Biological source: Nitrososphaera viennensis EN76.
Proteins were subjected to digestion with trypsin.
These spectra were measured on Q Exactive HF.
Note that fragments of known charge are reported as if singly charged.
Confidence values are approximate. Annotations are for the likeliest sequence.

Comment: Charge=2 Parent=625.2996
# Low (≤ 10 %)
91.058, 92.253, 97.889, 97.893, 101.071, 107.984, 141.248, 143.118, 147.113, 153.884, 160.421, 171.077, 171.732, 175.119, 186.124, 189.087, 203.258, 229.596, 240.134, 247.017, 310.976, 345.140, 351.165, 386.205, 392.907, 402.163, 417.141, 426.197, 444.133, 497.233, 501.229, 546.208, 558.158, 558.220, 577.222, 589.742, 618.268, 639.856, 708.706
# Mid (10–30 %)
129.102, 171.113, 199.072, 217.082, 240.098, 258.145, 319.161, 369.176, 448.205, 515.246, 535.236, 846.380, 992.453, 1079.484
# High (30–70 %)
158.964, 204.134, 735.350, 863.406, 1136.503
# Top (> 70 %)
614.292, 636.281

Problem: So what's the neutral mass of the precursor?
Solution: In daltons, 1248.585, from (m/z − 1.00728) × 2.

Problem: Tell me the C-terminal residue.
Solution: Lysine, i.e. K.

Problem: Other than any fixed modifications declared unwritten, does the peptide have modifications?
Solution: No.

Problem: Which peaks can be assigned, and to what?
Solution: 147.11 y1, 204.13 y2, 319.16 y3, 448.21 y4, 535.24 y5, 636.28 y6, 735.35 y7, 863.41 y8, 992.45 y9, 1079.48 y10, 1136.50 y11, 171.11 b2, 258.15 b3, 515.25 b5, 129.10 y1-18, 186.12 y2-18, 618.27 y6-18, 846.38 y8-17, 240.13 b3-18, 369.18 b4-18, 497.23 b5-18, 143.12 a2, 171.08 int. TS-18, 189.09 int. TS, 199.07 int. SE-18, 217.08 int. SE, 345.14 int. SEQ, 402.16 int. GSEQ, 101.07 imm Q

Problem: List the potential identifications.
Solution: LGSEQVTSEDGK [firm]